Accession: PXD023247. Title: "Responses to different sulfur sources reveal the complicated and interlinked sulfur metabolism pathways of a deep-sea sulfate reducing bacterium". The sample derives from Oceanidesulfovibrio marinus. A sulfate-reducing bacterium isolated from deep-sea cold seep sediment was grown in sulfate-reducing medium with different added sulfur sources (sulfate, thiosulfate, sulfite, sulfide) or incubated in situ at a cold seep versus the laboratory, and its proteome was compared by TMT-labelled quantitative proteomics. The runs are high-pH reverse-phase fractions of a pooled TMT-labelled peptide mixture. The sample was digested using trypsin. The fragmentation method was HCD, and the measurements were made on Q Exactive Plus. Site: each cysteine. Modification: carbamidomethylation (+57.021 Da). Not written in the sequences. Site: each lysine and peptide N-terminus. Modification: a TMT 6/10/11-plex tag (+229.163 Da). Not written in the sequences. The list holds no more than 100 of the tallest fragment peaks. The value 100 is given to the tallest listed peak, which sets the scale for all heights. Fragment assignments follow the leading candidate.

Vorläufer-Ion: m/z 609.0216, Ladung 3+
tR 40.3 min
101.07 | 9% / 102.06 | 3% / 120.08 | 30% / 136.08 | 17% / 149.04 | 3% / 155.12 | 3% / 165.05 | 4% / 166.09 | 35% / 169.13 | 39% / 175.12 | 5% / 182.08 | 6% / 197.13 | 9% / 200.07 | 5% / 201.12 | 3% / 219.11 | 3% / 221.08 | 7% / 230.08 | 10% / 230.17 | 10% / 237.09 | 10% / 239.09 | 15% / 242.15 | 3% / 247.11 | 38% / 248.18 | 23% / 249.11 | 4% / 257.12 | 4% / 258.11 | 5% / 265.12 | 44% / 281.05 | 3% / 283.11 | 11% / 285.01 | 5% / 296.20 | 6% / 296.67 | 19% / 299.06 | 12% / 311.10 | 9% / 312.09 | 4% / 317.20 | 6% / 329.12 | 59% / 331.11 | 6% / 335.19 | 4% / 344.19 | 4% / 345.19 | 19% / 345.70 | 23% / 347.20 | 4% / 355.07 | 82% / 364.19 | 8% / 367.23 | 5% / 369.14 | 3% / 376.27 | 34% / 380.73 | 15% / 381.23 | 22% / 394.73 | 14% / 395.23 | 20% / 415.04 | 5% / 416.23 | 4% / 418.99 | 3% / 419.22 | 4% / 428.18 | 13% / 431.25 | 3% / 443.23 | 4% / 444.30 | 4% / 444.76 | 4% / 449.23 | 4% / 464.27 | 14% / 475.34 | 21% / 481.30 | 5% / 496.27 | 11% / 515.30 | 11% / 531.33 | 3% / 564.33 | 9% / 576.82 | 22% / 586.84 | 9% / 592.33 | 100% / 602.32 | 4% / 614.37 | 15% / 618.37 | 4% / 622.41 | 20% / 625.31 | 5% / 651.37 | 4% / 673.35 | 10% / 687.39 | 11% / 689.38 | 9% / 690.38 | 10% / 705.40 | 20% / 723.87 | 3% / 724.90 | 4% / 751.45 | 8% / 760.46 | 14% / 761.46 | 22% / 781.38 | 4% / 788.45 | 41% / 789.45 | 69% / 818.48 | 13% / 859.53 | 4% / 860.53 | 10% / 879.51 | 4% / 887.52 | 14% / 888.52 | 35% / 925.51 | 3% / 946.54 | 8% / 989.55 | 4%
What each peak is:
mz,ion
101.07,Imm-Q
102.06,Imm-E
120.08,Imm-F
230.17,intact tag
367.23,y4-H2O(2+)
376.27,y1
431.25,y5-H2O(2+)
444.30,b2
475.34,y2
531.33,b3
618.37,b4
622.41,y3
687.39,b5-H2O
705.40,b5
751.45,y4
818.48,b6
879.51,y5
946.54,b7
989.55,y6-H2O
Likeliest peptide: TISSSLQQEFVK, 90%
Elemental formula: C76[13C]8H139N17[15N]2O25
Calculated monoisotopic mass: 1824.0399 Da
Share of listed intensity explained: 16%
Observed mass: 1824.043 Da